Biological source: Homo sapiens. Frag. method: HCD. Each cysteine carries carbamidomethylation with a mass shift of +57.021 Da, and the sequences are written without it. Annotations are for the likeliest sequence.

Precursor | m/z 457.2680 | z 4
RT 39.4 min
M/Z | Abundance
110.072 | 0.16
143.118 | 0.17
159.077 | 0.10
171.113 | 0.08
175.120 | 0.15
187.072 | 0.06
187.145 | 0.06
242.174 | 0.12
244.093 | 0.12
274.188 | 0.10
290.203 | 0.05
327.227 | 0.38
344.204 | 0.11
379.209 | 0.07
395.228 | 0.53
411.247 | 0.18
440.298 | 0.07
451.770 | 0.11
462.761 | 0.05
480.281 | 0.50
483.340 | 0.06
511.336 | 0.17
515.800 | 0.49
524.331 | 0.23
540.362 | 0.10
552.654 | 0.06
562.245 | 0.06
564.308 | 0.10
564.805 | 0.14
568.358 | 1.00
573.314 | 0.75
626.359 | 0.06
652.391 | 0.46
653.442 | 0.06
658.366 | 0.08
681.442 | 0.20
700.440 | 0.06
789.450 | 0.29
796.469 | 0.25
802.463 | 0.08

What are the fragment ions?
175.120: y1, 274.188: y2, 411.247: y3, 524.331: y4, 652.391: y5, 789.450: y6, 395.228: y6^2, 451.770: y7^2, 480.281: y8^2, 515.800: y9^2, 344.204: y9^3, 573.314: y10^2, 658.366: y12^2, 552.654: y15^3, 171.113: b2, 440.298: b4, 511.336: b5, 568.358: b6, 681.442: b7, 796.469: b8, 564.308: y10-18^2, 564.805: y10-17^2, 143.118: a2, 483.340: a5, 540.362: a6, 159.077: DA-28 internal, 187.072: DA internal, 244.093: DAG internal, 379.209: LHQ internal, 110.072: immonium H

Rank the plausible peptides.
LGRLAGLDAGLHQLHVR
Certainty: 99%
Runners-up: none found

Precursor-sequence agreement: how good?
That is an error of -0.3 ppm, since the calculated m/z is 457.2681.

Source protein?
C-type lectin domain family 11 member A (CLEC11A, Q9Y240), residues 112 to 128.

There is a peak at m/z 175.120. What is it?
At m/z 175.120: y1, corresponding to the last residue (R), charge 1+.